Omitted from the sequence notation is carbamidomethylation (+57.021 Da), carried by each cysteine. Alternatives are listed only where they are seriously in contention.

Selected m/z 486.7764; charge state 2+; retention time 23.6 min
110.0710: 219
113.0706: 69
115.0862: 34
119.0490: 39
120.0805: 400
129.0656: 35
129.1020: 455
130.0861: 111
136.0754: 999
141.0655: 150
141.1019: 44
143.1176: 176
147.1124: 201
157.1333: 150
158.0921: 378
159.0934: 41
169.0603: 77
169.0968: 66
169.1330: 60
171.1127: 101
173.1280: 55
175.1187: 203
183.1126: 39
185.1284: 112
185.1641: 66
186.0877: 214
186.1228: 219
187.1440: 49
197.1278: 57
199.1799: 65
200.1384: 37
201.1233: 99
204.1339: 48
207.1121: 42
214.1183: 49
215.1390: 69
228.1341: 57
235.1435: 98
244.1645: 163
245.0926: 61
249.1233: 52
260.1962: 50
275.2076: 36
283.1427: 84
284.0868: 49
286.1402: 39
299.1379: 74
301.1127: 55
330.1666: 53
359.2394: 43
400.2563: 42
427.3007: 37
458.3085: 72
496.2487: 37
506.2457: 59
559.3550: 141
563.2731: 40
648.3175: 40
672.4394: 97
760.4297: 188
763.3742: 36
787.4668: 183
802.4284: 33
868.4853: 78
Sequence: NADLTVIAR
Estimated confidence: 99%
Other contenders: nothing close
Modifications: none | Molecular formula: C41H73N13O14 | Cleavages seen: 6 of 8 | Observed mass: 971.538 Da
Peaks accounted for: 158.0921 (a2), 186.0877 (b2), 175.1187 (y1), 787.4668 (y7), 559.3550 (y5), 672.4394 (y6), 169.0603 (b2-NH3), 458.3085 (y4), 301.1127 (b3), 330.1666 (internal DLT), 284.0868 (b3-NH3), 359.2394 (y3), 159.0934 (a2 iso1)

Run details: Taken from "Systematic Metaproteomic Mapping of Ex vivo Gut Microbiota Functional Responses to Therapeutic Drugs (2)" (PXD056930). Sample details: organism: human gut metagenome; material: feces (ex vivo cultured gut microbiota). The enzyme used for digestion was trypsin. MS instrument: Orbitrap Exploris 480 | fragmentation: HCD.